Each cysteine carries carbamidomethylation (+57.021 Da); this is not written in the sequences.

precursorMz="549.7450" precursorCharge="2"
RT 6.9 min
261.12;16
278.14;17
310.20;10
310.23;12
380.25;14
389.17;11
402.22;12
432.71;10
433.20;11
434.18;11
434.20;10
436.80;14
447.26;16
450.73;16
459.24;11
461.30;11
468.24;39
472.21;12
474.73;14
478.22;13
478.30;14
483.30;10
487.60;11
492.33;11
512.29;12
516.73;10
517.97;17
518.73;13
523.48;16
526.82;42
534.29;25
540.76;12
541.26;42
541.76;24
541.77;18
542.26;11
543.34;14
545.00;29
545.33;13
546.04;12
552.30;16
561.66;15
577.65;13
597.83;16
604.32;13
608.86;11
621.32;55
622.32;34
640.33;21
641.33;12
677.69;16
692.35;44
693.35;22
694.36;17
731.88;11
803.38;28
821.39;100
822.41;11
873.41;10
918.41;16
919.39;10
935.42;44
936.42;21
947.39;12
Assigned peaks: {"310.23": "y2 +KY", "447.26": "y3 +H", "534.29": "y4 +S", "621.32": "y5 +S", "692.35": "y6 +A", "821.39": "y7 +E", "935.42": "y8 +N", "468.24": "y8++", "278.14": "b2 +YN", "478.30": "b4 +EA", "604.32": "y5-NH3", "803.38": "y7-H2O", "918.41": "y8-NH3", "261.12": "b2-NH3", "389.17": "b3-H2O", "540.76": "prec-H2O++", "693.35": "y6 isotope", "822.41": "y7 isotope", "919.39": "y8-NH3 isotope", "936.42": "y8 isotope"}
Interpretation: YNEASSHKY (confidence 99%)
Modifications: none | Chemical formula: C48H67N13O17 | Error: -2.1 ppm | Cleavages seen: 7 of 8 | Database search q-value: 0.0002 | Source protein: Tubulin beta-3 chain (TUBB3, Q13509) | Protein's organism: Homo sapiens | Order taken from the database: K8-Y9

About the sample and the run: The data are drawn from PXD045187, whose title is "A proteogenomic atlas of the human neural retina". The sample was sourced from Homo sapiens. The sample: material: neural retina; clinical group: healthy (no visual impairment). The digestion used chymotrypsin. Measured on timsTOF Pro 2. Expect fragment mass errors of up to 0.5 m/z.